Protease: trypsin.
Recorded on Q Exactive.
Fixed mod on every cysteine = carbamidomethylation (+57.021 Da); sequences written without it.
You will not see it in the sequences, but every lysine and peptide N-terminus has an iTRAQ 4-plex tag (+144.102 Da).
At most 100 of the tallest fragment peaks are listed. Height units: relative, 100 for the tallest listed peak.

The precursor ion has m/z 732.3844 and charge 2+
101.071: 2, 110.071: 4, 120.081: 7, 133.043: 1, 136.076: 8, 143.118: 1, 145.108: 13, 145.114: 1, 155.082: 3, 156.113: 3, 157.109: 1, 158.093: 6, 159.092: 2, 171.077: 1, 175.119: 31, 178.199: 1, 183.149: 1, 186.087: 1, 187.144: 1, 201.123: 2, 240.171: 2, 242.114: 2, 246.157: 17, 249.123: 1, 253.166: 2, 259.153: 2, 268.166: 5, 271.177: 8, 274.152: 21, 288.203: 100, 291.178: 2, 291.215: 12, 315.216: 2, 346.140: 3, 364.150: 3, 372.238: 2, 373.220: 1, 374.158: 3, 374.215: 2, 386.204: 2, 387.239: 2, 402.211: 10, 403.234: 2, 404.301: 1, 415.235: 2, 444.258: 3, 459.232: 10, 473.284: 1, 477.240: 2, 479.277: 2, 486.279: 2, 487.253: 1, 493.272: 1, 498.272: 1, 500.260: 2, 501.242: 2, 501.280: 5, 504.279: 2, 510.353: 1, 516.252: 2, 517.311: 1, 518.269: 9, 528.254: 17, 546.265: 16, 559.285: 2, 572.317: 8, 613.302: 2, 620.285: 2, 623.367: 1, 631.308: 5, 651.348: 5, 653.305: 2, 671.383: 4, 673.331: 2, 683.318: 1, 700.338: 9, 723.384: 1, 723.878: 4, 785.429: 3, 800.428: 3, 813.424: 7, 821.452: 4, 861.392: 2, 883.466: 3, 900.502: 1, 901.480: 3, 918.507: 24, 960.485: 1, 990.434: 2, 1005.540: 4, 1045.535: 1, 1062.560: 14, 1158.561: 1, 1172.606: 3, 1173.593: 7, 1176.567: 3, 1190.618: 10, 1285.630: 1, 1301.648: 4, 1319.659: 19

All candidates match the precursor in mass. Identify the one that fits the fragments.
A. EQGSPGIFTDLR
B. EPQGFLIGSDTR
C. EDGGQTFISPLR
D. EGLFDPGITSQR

A; EQGSPGIFTDLR. Matched b and y ions: 18 for A, 3 for B, 5 for C and 4 for D.

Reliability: 99%
Fragment ions: Imm-Q at 101.071 | Imm-F at 120.081 | intact tag at 145.108 | internal PG at 155.082 | y1-18 at 157.109 | y1-17 at 158.093 | y1 at 175.119 | internal QG at 186.087 | internal GSP at 242.114 | a1 at 246.157 | internal FT at 249.123 | internal PGI at 268.166 | y2-17 at 271.177 | b1 at 274.152 | y2 at 288.203 | internal FTD-18 at 346.140 | internal FTD at 364.150 | a2 at 374.215 | y3-17 at 386.204 | b2 at 402.211 | y3 at 403.234 | internal PGIF at 415.235 | b3 at 459.232 | y4-17 at 487.253 | y4 at 504.279 | a4 at 518.269 | b4-18 at 528.254 | b4 at 546.265 | internal PGIFTD at 631.308 | y5 at 651.348 | b6-17 at 683.318 | b6 at 700.338 | precursor-18^2 at 723.384 | precursor-17^2 at 723.878 | a7 at 785.429 | b7 at 813.424 | y7 at 821.452 | y8-18 at 900.502 | y8-17 at 901.480 | y8 at 918.507 | b8 at 960.485 | y9 at 1005.540 | y10-17 at 1045.535 | y10 at 1062.560 | b10-18 at 1158.561 | y11-18 at 1172.606 | y11-17 at 1173.593 | b10 at 1176.567 | y11 at 1190.618